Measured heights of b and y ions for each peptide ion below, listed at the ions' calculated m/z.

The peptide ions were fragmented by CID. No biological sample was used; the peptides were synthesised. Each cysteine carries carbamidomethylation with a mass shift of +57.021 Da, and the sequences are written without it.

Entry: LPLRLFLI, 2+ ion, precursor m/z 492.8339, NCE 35
[211.144, 4] (b(2)+) / [245.186, 21] (y(2)+) / [324.228, 1] (b(3)+) / [370.745, 23] (b(6)++) / [392.254, 5] (y(3)+)
[427.287, 100] (b(7)++) / [436.292, 81] (y(7)++) / [480.329, 9] (b(4)+) / [505.338, 1] (y(4)+) / [593.413, 14] (b(5)+)
[661.440, 5] (y(5)+) / [740.482, 62] (b(6)+) / [774.524, 15] (y(6)+) / [853.566, 59] (b(7)+) / [871.576, 12] (y(7)+)

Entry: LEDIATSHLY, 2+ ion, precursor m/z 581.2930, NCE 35
[182.081, 11] (y(1)+) / [295.165, 13] (y(2)+) / [358.161, 1] (b(3)+) / [432.224, 15] (y(3)+) / [434.214, 37] (b(8)++)
[460.230, 3] (y(8)++) / [490.756, 100] (b(9)++) / [519.256, 25] (y(4)+) / [524.751, 9] (y(9)++) / [542.282, 3] (b(5)+)
[643.330, 11] (b(6)+) / [730.362, 6] (b(7)+) / [867.421, 31] (b(8)+) / [980.505, 42] (b(9)+)

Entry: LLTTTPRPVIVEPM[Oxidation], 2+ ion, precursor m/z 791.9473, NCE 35
[263.106, 38] (y(2)+) / [392.149, 6] (y(3)+) / [491.217, 3] (y(4)+) / [530.318, 4] (b(5)+) / [596.377, 1] (b(11)++)
[604.301, 3] (y(5)+) / [627.371, 2] (b(6)+) / [628.339, 1] (y(11)++) / [660.898, 5] (b(12)++) / [678.863, 6] (y(12)++)
[703.370, 2] (y(6)+) / [709.424, 6] (b(13)++) / [783.472, 5] (b(7)+) / [979.594, 5] (b(9)+) / [1053.576, 26] (y(9)+)
[1092.678, 18] (b(10)+) / [1154.624, 3] (y(10)+) / [1191.746, 34] (b(11)+) / [1255.672, 2] (y(11)+) / [1320.789, 100] (b(12)+)
[1356.719, 2] (y(12)+)

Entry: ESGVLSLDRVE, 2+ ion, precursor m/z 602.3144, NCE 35
[217.082, 6] (b(2)+) / [247.129, 7] (y(2)+) / [274.103, 5] (b(3)+) / [359.690, 1] (y(6)++) / [373.172, 14] (b(4)+)
[403.230, 14] (y(3)+) / [416.232, 4] (y(7)++) / [465.766, 3] (y(8)++) / [479.254, 8] (b(9)++) / [486.256, 28] (b(5)+)
[494.277, 4] (y(9)++) / [518.257, 39] (y(4)+) / [528.788, 32] (b(10)++) / [573.288, 12] (b(6)+) / [631.341, 36] (y(5)+)
[686.372, 9] (b(7)+) / [718.373, 100] (y(6)+) / [801.399, 6] (b(8)+) / [831.457, 80] (y(7)+) / [930.525, 5] (y(8)+)
[957.500, 14] (b(9)+) / [987.547, 11] (y(9)+) / [1056.568, 17] (b(10)+)

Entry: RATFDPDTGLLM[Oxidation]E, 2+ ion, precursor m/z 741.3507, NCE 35
[295.096, 20] (y(2)+) / [344.674, 1] (b(6)++) / [408.180, 16] (y(3)+) / [476.262, 7] (b(4)+) / [521.264, 3] (y(4)+)
[537.764, 7] (b(10)++) / [578.285, 7] (y(5)+) / [591.289, 42] (b(5)+) / [594.306, 20] (b(11)++) / [667.824, 100] (b(12)++)
[679.333, 12] (y(6)+) / [688.341, 2] (b(6)+) / [803.368, 15] (b(7)+) / [891.413, 33] (y(8)+) / [904.416, 14] (b(8)+)
[961.437, 7] (b(9)+) / [1006.440, 6] (y(9)+) / [1074.521, 39] (b(10)+) / [1153.508, 1] (y(10)+) / [1187.605, 53] (b(11)+)
[1254.556, 1] (y(11)+) / [1334.641, 1] (b(12)+)

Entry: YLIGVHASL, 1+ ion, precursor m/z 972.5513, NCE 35
[427.230, 27] (y(4)+) / [447.260, 1] (b(4)+) / [526.298, 3] (y(5)+) / [546.329, 2] (b(5)+) / [583.320, 15] (y(6)+)
[683.388, 44] (b(6)+) / [696.404, 21] (y(7)+) / [754.425, 100] (b(7)+) / [809.488, 1] (y(8)+) / [841.457, 60] (b(8)+)

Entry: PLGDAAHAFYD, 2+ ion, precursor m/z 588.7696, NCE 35
[297.108, 33] (y(2)+) / [367.185, 33] (b(8)++) / [383.193, 33] (b(4)+) / [440.719, 83] (b(9)++) / [455.190, 50] (y(8)++)
[522.251, 100] (b(10)++) / [662.326, 33] (b(7)+) / [733.363, 33] (b(8)+) / [794.347, 17] (y(7)+) / [880.431, 83] (b(9)+)
[966.395, 67] (y(9)+)

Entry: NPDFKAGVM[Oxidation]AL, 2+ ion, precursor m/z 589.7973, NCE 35
[203.139, 6] (y(2)+) / [212.103, 7] (b(2)+) / [327.130, 6] (b(3)+) / [337.169, 1] (b(6)++) / [350.174, 14] (y(3)+)
[353.202, 1] (y(7)++) / [415.214, 2] (b(8)++) / [426.736, 2] (y(8)++) / [449.243, 4] (y(4)+) / [474.198, 20] (b(4)+)
[484.250, 7] (y(9)++) / [488.731, 27] (b(9)++) / [506.264, 9] (y(5)+) / [524.250, 100] (b(10)++) / [532.776, 84] (y(10)++)
[577.301, 18] (y(6)+) / [602.293, 5] (b(5)+) / [673.330, 9] (b(6)+) / [705.396, 27] (y(7)+) / [730.352, 6] (b(7)+)
[829.420, 13] (b(8)+) / [852.465, 41] (y(8)+) / [967.492, 21] (y(9)+) / [976.456, 10] (b(9)+) / [1047.493, 4] (b(10)+)
[1064.544, 1] (y(10)+)

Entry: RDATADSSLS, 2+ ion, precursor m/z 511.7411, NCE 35
[219.134, 11] (y(2)+) / [393.198, 33] (y(4)+) / [402.678, 19] (b(8)++) / [444.220, 4] (b(4)+) / [459.220, 100] (b(9)++)
[630.284, 15] (b(6)+) / [717.316, 11] (b(7)+) / [804.348, 63] (b(8)+) / [917.432, 11] (b(9)+)